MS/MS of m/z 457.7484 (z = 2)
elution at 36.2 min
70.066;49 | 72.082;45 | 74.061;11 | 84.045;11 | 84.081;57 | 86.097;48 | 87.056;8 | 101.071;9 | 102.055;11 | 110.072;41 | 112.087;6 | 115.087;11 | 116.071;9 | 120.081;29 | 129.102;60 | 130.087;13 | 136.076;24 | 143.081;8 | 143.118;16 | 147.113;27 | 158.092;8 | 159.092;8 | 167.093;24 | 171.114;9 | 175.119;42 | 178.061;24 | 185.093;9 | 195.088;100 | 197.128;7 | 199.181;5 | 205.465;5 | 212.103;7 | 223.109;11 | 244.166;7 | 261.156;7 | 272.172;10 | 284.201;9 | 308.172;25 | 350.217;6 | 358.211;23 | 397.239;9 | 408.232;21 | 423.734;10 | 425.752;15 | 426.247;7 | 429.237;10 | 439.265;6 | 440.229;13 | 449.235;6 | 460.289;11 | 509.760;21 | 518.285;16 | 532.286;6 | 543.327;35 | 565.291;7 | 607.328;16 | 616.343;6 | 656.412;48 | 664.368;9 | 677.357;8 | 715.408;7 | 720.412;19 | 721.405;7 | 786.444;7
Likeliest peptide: GHLM[Oxidation]AITR
Assignment confidence: 0.99
Other candidates: none found
Mods: oxidation on M4; Molecular formula: C38H67N13O11S; Calculated mass: 913.4804 Da; Error: +2.0 ppm; Share of listed intensity explained: 41%; Protein: DNA-directed RNA polymerase II subunit RPB1 (POLR2A, P24928); Taxon: Homo sapiens
Annotation:
- b2, 195.088
- immonium L/I, 86.097
- y6-CH4SO, 656.412
- y1, 175.119
- immonium H, 110.072
- y5-CH4SO, 543.327
- b3, 308.172
- a2, 167.093
- y6, 720.412
- y5, 607.328
- p-CH4SO++, 425.752
- immonium T, 74.061
- y4, 460.289
- y7++, 429.237
- y7-CH4SO++, 397.239
- y1-NH3, 158.092
- immonium R-NH3, 112.087
- p-NH3++, 449.235

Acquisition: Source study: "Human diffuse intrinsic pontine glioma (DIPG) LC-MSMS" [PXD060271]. Taxonomy: Homo sapiens. Sample conditions: material: cells; extract: anti-Flag immunoprecipitation. Proteolysis: trypsin. MS2 spectra: HCD, acquired on Q Exactive HF.